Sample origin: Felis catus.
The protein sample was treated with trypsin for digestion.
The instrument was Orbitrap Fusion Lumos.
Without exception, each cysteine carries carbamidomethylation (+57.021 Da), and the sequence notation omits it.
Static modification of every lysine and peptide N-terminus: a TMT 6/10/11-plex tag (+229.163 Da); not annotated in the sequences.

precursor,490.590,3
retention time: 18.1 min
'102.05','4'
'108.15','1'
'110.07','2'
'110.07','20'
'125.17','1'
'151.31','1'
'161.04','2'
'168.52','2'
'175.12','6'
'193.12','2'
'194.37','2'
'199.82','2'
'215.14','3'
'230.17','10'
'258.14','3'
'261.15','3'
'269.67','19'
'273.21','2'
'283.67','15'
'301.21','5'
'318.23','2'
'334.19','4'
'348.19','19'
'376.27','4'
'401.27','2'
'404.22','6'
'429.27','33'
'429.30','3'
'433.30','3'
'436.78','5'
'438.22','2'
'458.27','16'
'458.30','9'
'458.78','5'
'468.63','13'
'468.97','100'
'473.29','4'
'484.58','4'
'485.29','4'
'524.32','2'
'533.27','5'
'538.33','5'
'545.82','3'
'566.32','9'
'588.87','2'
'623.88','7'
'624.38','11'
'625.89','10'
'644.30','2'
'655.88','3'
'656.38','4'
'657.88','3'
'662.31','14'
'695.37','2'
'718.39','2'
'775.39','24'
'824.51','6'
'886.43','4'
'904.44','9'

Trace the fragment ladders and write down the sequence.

Precursor (3+) at m/z 490.590: neutral mass 1468.748 Da.

y ladder as read from the C-terminus, with water plus a proton (19.018) as the base:
y1 175.12: +156.10 = R
y3 404.22: +229.10 = a gap (could be Q + T, in either order)
y4 533.27: +129.05 = E
y5 662.31: +129.04 = E
y6 775.39: +113.08 = L/I
y7 904.44: +129.05 = E
Delta (MH+ - last y): 565.32 = a gap, left open

Series: b; read from: N-terminus; start: a proton (1.007):
b1 301.21: +300.20 = A with the terminal +229.16
b2 429.27: +128.06 = Q
b3 566.32: +137.05 = H
b4 695.37: +129.05 = E

What the steps support is AQHELEE(229.10 Da)R; they leave the rest open. Any L could be I.

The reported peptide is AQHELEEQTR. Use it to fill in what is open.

229.10 = QT (calculated 229.106)
The peptide's calculated mass is 1468.747 Da.

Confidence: 99%
Peaks accounted for: 175.12 (y1), 404.22 (y3), 533.27 (y4), 662.31 (y5), 775.39 (y6), 904.44 (y7), 301.21 (b1), 429.27 (b2), 566.32 (b3), 283.67 (b3++), 695.37 (b4), 348.19 (b4++), 644.30 (y5-H2O), 886.43 (y7-H2O), 273.21 (a1), 401.27 (a2), 538.33 (a3), 484.58 (p-H2O+++), 102.05 (Imm-E), 110.07 (Imm-H), 230.17 (intact tag)